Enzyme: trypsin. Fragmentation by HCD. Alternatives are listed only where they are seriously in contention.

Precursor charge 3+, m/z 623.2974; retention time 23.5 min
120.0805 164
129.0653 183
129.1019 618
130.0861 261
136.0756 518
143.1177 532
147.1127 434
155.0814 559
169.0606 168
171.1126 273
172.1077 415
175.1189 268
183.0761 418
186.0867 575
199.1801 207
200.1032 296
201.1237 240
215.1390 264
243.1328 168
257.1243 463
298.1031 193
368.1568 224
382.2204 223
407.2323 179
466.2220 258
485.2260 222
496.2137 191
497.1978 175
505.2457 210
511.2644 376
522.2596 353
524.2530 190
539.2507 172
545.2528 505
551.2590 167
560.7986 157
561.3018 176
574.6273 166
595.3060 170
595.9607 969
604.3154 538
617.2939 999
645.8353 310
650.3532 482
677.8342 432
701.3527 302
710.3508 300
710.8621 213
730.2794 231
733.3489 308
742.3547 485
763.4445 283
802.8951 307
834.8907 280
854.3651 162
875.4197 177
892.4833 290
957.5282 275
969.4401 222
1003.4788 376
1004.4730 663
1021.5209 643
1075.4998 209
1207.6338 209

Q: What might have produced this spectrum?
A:
* QAGQEM[Oxidation]SVEEIKDM[Oxidation]IK, probability 0.99

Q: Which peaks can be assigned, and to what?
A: 617.2939 parent-H2O 3+, 1021.5209 y8, 129.1019 y1-H2O, 186.0867 internal-GQ, 604.3154 y10 2+, 742.3547 y12 2+, 650.3532 y5, 257.1243 b3, 147.1127 y1, 677.8342 y11 2+, 183.0761 b2-NH3, 172.1077 a2, 511.2644 y8 2+, 522.2596 y4, 645.8353 y11-CH4SO 2+, 733.3489 y12-H2O 2+, 802.8951 y14-CH4SO 2+, 710.3508 y12-CH4SO 2+, 200.1032 b2, 892.4833 y7, 763.4445 y6, 834.8907 y14 2+, 957.5282 y8-CH4SO, 215.1390 internal-EI-CO, 130.0861 y1-NH3, 730.2794 b7-H2O, 368.1568 b4-NH3, 382.2204 y6 2+, 1207.6338 y10, 496.2137 b5-H2O, 129.0653 internal-AG, 407.2323 y3, 561.3018 y9 2+ 13C, 497.1978 b5-NH3, 595.3060 y10-H2O 2+, 243.1328 internal-EI, 560.7986 y9 2+

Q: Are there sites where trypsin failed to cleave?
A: 1 missed: after K12.

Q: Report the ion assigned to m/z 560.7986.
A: Peak m/z 560.7986 -> y9 2+: the last 9 residues (VEEIKDMIK), charge 2+.

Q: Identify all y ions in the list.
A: y1, y3, y4, y5, y6, y7, y8, y9, y10, y11, y12 and y14.

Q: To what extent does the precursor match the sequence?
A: Theoretical m/z 623.2974; mass error 0.0 ppm.